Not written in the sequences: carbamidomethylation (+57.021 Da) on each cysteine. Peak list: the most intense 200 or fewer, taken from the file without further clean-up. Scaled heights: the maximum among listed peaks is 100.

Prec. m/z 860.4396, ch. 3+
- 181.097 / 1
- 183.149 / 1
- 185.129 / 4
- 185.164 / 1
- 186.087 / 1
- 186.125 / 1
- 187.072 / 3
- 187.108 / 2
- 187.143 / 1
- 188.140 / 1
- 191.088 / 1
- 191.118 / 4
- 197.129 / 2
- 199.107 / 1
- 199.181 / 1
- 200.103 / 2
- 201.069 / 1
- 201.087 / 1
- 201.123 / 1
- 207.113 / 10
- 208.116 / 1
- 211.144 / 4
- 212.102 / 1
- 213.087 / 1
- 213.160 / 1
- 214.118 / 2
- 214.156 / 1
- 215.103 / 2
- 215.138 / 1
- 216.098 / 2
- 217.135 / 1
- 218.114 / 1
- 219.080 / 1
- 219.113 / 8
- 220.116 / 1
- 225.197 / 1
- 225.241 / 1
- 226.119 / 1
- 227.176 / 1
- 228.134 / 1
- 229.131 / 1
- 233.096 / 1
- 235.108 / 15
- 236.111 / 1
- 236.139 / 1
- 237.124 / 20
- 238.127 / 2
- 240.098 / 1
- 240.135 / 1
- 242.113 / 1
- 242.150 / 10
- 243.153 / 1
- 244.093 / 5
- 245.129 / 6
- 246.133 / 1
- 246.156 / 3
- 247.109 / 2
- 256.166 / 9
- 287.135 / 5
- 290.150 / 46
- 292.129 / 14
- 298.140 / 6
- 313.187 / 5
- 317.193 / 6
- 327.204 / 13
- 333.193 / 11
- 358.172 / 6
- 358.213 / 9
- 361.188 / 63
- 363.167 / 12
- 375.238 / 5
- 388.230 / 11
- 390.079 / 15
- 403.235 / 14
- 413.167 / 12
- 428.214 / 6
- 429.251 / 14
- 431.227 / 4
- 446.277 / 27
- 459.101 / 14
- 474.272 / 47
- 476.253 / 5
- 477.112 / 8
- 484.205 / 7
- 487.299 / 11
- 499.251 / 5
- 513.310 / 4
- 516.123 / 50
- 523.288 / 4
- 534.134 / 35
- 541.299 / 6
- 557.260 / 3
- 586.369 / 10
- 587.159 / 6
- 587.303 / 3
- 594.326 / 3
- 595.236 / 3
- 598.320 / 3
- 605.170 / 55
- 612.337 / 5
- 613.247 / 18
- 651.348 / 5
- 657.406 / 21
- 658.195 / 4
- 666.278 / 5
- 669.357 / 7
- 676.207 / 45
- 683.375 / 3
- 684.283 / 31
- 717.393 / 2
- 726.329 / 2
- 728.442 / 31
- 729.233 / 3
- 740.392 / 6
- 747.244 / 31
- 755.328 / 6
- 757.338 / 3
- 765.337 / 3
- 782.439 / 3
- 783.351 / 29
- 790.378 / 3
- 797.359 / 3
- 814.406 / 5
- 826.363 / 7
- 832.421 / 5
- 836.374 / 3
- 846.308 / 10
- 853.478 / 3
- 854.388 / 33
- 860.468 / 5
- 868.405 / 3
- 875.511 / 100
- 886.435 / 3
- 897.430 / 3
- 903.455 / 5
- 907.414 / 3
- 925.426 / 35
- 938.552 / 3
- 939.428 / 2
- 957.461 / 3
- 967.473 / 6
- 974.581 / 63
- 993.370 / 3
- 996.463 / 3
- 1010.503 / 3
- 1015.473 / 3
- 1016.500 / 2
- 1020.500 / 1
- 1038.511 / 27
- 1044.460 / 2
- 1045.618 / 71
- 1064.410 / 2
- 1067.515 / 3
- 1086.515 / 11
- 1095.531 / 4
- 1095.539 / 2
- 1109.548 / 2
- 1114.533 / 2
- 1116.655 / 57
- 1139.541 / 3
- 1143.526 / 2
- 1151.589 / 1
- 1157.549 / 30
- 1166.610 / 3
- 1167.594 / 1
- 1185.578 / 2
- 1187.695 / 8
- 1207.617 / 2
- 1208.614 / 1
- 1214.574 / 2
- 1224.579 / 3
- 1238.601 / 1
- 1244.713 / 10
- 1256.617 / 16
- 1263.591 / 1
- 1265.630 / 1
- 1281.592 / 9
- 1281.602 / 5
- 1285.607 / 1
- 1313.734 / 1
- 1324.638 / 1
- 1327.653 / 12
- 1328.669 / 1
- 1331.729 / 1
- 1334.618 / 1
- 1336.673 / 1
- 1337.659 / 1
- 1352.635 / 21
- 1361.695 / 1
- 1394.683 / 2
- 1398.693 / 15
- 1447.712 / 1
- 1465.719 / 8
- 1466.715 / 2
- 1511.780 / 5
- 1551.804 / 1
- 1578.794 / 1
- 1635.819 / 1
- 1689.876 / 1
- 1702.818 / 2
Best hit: AAFALPAEDAEAVAAIGEGALLGAYAF - 90%
PTMs: none
Molecular formula: C119H179N27O37
Calculated mass: 2578.2955 Da
Bonds covered: 12 of 26
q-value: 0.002
Source protein: Probable cytosol aminopeptidase (pepA, A0ABY3Z7W7)
Residues: 114-140
Organism: Streptomyces rimosus
Order taken from the database: A1-F3, P6-D9, G17-Y25, A26-F27
Fragment assignments:
219.113,y2-H2O
220.116,y2-H2O isotope
237.124,y2
238.127,y2 isotope
290.150,b3
333.193,a4
361.188,b4
446.277,a5
474.272,b5
886.435,b9
957.461,b10
1086.515,b11
1139.541,b12-H2O
1157.549,b12
1238.601,b13-H2O
1256.617,b13
1327.653,b14
1398.693,b15
1511.780,b16

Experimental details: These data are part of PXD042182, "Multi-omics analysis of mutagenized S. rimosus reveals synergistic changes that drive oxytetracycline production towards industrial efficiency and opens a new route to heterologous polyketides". Sample species: Streptomyces rimosus subsp. rimosus. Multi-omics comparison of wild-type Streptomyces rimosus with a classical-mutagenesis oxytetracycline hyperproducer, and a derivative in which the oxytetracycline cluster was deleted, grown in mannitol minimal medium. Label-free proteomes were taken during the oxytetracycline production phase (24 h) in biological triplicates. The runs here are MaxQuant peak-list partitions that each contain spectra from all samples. Experimental condition: material: cells. Protease for the digest: trypsin. The instrument used was Q Exactive HF. Multiply charged fragments may be listed at their singly charged m/z, since the data were charge-deconvoluted.